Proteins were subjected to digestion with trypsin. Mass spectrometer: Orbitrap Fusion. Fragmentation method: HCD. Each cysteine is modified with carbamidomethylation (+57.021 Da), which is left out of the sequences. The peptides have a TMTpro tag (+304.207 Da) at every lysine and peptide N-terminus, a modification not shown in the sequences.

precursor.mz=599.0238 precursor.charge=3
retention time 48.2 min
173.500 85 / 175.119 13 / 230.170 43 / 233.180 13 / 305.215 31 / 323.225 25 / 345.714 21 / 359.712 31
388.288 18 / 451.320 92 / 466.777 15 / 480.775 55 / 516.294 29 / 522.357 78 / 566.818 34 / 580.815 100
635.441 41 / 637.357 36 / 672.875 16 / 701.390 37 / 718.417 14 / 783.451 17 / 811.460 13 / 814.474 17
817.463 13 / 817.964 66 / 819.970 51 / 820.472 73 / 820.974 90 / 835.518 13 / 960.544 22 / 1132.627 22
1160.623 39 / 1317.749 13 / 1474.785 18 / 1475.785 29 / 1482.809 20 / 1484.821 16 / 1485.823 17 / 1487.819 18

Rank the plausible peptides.
RQELEAELAK, probability 99%

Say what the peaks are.
  451.320 y1
  522.357 y2
  635.441 y3
  835.518 y5
  718.417 b3
  359.712 b3^2
  960.544 b5
  480.775 b5^2
  516.294 b6^2
  1160.623 b7
  580.815 b7^2
  637.357 b8^2
  672.875 b9^2
  701.390 b3-NH3
  814.474 b4-NH3
  1132.627 a7
  305.215 cleaved tag

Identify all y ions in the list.
y1, y2, y3 and y5.

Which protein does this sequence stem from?
Plectin (Plec, P30427), residues 1890 to 1899.

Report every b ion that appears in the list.
b3, b5, b6, b7, b8 and b9.